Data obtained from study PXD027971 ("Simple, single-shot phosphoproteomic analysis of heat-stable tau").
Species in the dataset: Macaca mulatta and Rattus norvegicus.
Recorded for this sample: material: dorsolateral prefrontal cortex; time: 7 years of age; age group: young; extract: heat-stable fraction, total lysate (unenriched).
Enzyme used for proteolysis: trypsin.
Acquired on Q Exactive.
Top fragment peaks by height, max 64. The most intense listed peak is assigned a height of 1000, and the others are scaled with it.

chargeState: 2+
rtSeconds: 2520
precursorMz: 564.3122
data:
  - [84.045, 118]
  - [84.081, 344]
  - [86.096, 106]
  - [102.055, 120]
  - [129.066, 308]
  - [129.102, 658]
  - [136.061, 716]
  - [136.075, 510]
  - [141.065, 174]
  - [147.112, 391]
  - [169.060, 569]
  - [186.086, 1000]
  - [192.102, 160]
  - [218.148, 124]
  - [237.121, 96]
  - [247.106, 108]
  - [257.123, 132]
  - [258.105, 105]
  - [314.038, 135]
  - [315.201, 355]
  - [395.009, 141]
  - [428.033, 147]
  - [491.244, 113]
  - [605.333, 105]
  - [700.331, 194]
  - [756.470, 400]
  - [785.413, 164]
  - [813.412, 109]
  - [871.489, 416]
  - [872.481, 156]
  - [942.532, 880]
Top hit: GQAN[+0.9840]ATRIPAK [99%]
Modified residues: deamidation on N4
Molecular formula: C47H82N16O16
Mass error: +0.3 ppm
Share of listed intensity explained: 65%
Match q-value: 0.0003
Measured neutral mass: 1126.610 Da
Residues whose order the peaks leave open: G1-Q2, A5-R7
Fragment matches: Q-NH3 immonium (84.045); K-NH3 immonium (84.081); L/I immonium (86.096); y_1-H2O (129.102); y_1 (147.112); b_2-NH3 (169.060); b_2 (186.086); y_2 (218.148); b_3 (257.123); internal-AN[+0.9840]A (258.105); y_3 (315.201); b_7 (700.331); y_7 (756.470); b_8 (813.412); y_8 (871.489); y_9 (942.532)